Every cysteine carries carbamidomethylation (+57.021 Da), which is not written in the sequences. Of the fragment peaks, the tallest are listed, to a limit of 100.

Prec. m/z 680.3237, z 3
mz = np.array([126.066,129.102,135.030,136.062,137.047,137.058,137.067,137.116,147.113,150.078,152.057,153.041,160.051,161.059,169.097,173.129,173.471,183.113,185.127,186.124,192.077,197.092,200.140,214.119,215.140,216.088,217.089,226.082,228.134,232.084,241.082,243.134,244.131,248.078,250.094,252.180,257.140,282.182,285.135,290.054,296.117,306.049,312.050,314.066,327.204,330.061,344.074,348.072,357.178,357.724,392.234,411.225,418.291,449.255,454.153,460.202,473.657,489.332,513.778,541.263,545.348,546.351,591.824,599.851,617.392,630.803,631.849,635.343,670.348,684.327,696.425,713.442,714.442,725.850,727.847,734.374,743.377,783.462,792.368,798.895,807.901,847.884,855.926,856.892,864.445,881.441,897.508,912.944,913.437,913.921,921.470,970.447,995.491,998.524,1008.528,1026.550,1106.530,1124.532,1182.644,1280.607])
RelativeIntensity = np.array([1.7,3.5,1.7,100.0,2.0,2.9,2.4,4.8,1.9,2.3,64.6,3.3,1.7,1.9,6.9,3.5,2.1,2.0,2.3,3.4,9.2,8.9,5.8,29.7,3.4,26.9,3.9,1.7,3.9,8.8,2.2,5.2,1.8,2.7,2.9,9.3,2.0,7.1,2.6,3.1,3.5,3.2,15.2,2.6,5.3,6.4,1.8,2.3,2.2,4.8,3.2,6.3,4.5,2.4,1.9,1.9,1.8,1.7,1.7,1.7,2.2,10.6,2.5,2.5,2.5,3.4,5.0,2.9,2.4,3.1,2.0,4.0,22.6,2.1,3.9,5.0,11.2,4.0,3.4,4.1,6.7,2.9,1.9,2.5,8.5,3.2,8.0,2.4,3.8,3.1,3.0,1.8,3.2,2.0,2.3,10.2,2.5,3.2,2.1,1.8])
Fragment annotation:
- 252.180: y2
- 418.291: y3
- 489.332: y4
- 546.351: y5
- 617.392: y6
- 714.442: y7
- 357.724: y7++
- 881.441: y8
- 995.491: y9
- 1124.532: y10
- 1280.607: y12
- 684.327: y13++
- 727.847: y14++
- 792.368: y15++
- 856.892: y16++
- 913.437: y17++
- 970.447: y18++
- 214.119: b2
- 327.204: b3
- 137.116: y1-H2O
- 783.462: y8-H3PO4
- 392.234: y8-H3PO4++
- 897.508: y9-H3PO4
- 449.255: y9-H3PO4++
- 1026.550: y10-H3PO4
- 1106.530: y10-H2O
- 513.778: y10-H3PO4++
- 1182.644: y12-H3PO4
- 591.824: y12-H3PO4++
- 635.343: y13-H3PO4++
- 743.377: y15-H3PO4++
- 807.901: y16-H3PO4++
- 847.884: y16-H2O++
- 864.445: y17-H3PO4++
- 921.470: y18-H3PO4++
- 197.092: b2-NH3
- 186.124: a2
- 244.131: internal SGV
- 357.178: internal NLE
Candidate sequences: {"VNLEESSGVENS[Phospho]PAGAR[Label:13C(6)15N(4)]PK[Label:13C(6)15N(2)]": "99%"}
Chemical formula: C68[13C]12H134N19[15N]6O34P
Monoisotopic mass: 2037.9487 Da
Precursor mass error: +0.3 ppm
Explained intensity: 35%
Bonds covered: 16 of 18
Source protein: Sec1 family domain-containing protein 1 (SCFD1, Q8WVM8)
Neutral mass: 2037.949 Da
Order taken from the database: G8-V9, P18-K19

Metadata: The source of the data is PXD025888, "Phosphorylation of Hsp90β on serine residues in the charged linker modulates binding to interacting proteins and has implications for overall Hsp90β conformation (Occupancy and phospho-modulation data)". The sample material stems from Homo sapiens. Recorded on Orbitrap Fusion.